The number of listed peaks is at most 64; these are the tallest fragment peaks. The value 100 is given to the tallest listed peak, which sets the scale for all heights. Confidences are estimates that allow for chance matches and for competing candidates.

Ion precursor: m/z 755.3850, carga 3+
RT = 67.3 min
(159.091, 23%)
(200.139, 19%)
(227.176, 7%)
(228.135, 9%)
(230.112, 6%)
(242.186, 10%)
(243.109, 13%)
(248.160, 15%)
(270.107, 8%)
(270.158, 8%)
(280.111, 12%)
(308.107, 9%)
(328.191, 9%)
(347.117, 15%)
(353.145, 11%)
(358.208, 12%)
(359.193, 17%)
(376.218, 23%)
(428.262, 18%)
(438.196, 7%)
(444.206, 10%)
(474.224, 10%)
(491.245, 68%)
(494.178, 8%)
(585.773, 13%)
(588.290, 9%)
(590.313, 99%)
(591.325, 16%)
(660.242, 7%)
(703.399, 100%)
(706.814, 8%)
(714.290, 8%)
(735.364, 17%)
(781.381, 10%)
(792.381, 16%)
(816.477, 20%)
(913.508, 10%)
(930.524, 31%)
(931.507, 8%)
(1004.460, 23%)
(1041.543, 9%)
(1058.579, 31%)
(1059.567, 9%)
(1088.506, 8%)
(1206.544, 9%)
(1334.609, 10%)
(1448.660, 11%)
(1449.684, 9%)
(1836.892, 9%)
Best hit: KIWC(cam)FGPDTTGANLLVDQTK
Probability correct: 0.99
PTMs: carbamidomethylation on C4
Molecular formula: C101H158N26O31S
Error: +1.1 ppm
Backbone bonds with an ion: 14 of 19
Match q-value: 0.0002
Source protein: Elongation factor 2 (ASPBRDRAFT_400991, A0A1L9UWY7)
Observed mass: 2263.133 Da
Stretches of unproven order: K1-I2, P7-D8, G11-A12, T19-K20
Fragment annotation:
* 703.399 = y6
* 590.313 = y5
* 491.245 = y4
* 1058.579 = y10
* 930.524 = y8
* 376.218 = y3
* 1004.460 = b8
* 159.091 = immonium W
* 816.477 = y7
* 200.139 = internal-NL-CO
* 428.262 = b3
* 735.364 = b5
* 359.193 = y3-NH3
* 792.381 = b6
* 248.160 = y2
* 347.117 = internal-WC(cam)
* 243.109 = internal-GAN
* 280.111 = internal-C(cam)F-CO
* 358.208 = y3-H2O
* 1448.660 = b13
* 913.508 = y8-NH3
* 781.381 = b14²⁺
* 474.224 = y4-NH3
* 444.206 = internal-VDQT
* 1334.609 = b12
* 242.186 = b2
* 308.107 = internal-C(cam)F
* 588.290 = b4
* 228.135 = internal-NL
* 1836.892 = y17
* 1041.543 = y10-NH3
* 1206.544 = b10
* 1088.506 = b9-NH3
* 270.107 = internal-GPD
* 227.176 = internal-LL
* 230.112 = internal-QT

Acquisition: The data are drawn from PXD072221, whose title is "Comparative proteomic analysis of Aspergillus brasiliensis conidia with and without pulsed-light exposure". Species: Aspergillus brasiliensis CBS 101740. Experimental condition: strain: CBS 101740; material: conidia; treatment: pulsed light; dose: 1.24 J/cm2. Proteins were digested with trypsin. Measured on Q Exactive HF.